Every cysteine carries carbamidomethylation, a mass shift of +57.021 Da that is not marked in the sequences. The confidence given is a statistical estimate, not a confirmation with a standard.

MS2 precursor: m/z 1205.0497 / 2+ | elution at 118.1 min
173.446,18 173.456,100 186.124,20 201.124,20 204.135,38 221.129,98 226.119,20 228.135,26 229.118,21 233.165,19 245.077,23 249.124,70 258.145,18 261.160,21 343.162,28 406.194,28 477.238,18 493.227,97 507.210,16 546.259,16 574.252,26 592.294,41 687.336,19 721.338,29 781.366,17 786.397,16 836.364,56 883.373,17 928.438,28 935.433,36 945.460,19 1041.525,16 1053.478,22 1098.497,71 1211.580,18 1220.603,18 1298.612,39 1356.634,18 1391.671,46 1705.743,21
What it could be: {"TFIDNLDEYSIYVDEVSSDGK": "firm, 99%"}
Modified residues: none | Formula: C106H157N23O41 | Error: -2.4 ppm | Share of listed intensity explained: 70% | Protein: Permease, YjgP/YjgQ family (HMPREF0397_0166, D5RAD1) | Location: 149-169 | Taxon: Fusobacterium nucleatum | Order not shown by the fragments: T1-F2, I3-D4, N5-L6, D7-Y9, S18-D19, G20-K21
Labelled peaks:
y_2-H2O 186.124
int SI 201.124
y_2 204.135
a_2 221.129
int NL 228.135
int ID 229.118
int FI-CO 233.165
int DE 245.077
b_2 249.124
int FI 261.160
int IDN 343.162
y_4 406.194
b_4 477.238
y_5 493.227
int YVDE 507.210
b_5-NH3 574.252
y_6 592.294
b_6-NH3 687.336
y_7 721.338
y_8 836.364
y_9 935.433
y_10 1098.497
y_11 1211.580
y_12 1298.612
y_15 1705.743

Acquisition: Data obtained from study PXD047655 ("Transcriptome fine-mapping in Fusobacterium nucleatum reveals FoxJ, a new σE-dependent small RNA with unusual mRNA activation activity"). Taxonomy: Fusobacterium nucleatum subsp. nucleatum ATCC 23726. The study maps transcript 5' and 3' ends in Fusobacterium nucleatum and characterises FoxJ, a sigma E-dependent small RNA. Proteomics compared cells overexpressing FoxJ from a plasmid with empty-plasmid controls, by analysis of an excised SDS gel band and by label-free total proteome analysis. Sample details: strain: ATCC 23726; material: cells; genome: NZ_CP028109.1. The enzyme used for digestion was trypsin. Acquisition: HCD on Orbitrap Fusion.